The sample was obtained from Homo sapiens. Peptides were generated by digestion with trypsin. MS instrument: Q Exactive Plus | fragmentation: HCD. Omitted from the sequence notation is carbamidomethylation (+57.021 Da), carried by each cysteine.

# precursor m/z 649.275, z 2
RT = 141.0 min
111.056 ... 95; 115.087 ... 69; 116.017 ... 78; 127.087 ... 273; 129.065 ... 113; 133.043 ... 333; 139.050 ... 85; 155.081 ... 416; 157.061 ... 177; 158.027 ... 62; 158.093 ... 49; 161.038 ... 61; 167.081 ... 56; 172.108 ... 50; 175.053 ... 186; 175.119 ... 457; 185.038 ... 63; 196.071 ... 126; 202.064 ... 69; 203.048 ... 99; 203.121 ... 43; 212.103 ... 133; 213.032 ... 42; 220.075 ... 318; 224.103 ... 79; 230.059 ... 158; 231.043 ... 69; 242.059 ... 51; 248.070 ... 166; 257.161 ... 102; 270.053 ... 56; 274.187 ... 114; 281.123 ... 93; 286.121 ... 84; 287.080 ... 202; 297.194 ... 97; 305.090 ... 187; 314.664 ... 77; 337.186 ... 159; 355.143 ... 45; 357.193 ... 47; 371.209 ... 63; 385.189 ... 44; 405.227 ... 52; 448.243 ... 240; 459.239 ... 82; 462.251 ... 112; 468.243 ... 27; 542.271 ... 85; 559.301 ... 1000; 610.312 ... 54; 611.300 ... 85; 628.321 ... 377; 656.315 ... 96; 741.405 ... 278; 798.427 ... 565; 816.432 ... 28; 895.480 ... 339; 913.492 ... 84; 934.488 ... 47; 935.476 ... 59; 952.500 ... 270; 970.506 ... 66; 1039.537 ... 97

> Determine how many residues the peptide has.
12 amino acid residues.

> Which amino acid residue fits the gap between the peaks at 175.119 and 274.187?
The gap equals 99.068 and corresponds to valine (V), which has a residue mass of 99.068.

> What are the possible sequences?
CSGPGLS(+79.97)PGMVR, 99%

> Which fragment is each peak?
y1 (175.119); y2 (274.187); y3 (405.227); y4 (462.251); y5 (559.301); b2 (248.070); b3 (305.090); y1-NH3 (158.093); y2-NH3 (257.161); y5-NH3 (542.271); y6-H3PO4 (628.321); y6-H3PO4^2 (314.664); y6-NH3^2 (355.143); y7-H3PO4 (741.405); y7-H3PO4^2 (371.209); y8-H3PO4 (798.427); y9-H3PO4 (895.480); y9-H3PO4^2 (448.243); y10-H3PO4 (952.500); y11-H3PO4 (1039.537); b2-H2O (230.059); b3-H2O (287.080); a1 (133.043); a2 (220.075); int GP-CO (127.087); int GP (155.081); int GPG (212.103); int PGM (286.121); int PGMV (385.189)

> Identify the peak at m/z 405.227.
The peak at m/z 405.227 is assigned to y3, which represents the last 3 residues (MVR), charge 1+.

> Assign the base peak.
m/z 559.301 is labelled y5, which refers to the last 5 residues (PGMVR), charge 1+.

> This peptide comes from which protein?
Filamin-A (FLNA, P21333), residues 1453 to 1464.

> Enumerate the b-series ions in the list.
b2 and b3.